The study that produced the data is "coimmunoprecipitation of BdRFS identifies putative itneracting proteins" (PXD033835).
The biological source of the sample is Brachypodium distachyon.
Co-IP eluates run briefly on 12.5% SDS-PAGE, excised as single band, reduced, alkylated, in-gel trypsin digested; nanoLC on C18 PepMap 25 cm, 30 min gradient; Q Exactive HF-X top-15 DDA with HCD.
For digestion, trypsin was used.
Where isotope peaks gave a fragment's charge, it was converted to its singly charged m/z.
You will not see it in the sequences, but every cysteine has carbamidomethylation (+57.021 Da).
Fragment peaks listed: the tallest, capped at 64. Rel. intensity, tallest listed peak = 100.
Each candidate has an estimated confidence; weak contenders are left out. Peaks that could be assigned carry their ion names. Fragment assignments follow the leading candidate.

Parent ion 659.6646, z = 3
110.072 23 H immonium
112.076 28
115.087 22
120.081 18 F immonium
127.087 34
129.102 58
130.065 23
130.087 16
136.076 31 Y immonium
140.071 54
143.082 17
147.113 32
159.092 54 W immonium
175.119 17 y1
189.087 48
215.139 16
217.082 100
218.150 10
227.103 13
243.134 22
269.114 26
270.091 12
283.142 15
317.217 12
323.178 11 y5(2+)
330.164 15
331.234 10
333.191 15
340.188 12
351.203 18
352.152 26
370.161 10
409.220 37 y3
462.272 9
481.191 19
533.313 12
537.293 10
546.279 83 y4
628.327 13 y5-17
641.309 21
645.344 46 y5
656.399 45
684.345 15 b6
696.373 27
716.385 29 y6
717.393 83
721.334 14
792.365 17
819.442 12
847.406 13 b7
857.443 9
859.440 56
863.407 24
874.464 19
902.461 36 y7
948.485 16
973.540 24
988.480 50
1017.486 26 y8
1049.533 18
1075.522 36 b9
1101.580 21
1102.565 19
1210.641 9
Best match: KAEHAFYLDWAVHSFR
Certainty: very strong
PTMs: none | Elemental formula: C94H129N25O23 | Error: +1.3 ppm | Matched intensity: 29% | Backbone bonds with an ion: 9 of 15 | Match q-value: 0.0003 | From protein: 5-methyltetrahydropteroyltriglutamate--homocysteine S-methyltransferase (LOC100837608, I1IG93) | Position in protein: 617-632 | Order not fixed by the main ion series: K1-F6, S14-F15